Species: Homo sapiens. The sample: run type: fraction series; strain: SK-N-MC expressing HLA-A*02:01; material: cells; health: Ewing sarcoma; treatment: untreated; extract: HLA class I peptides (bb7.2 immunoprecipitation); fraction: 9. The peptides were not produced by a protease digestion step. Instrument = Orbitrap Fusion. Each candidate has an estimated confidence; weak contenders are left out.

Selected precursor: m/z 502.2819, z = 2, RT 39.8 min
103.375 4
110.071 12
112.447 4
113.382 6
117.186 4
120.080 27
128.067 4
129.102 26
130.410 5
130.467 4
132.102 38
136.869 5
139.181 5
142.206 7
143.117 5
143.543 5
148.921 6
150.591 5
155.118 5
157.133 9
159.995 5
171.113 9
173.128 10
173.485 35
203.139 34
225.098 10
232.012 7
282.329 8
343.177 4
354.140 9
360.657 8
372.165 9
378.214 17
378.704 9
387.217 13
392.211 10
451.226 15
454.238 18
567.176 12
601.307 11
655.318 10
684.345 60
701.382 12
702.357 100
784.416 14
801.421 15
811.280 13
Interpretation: KTSHFTVAL
Chance of being right: 99%
Mods: none | Elemental formula: C46H74N12O13 | Error: -0.6 ppm | Share of listed intensity explained: 55% | Source protein: DnaJ homolog subfamily C member 11 (DNAJC11, Q9NVH1) | Organism: Homo sapiens | Neutral mass: 1002.549 Da | Order not shown by the fragments: K1-H4
Assignments:
- 132.102: y1
- 203.139: y2
- 454.238: b4
- 601.307: b5
- 702.357: b6
- 801.421: b7
- 378.704: y7-H2O(2+)
- 684.345: b6-H2O
- 392.211: b7-H2O(2+)
- 143.117: internal VA-CO
- 171.113: internal VA
- 225.098: internal SH
- 372.165: internal SHF
- 110.071: imm(H)
- 120.080: imm(F)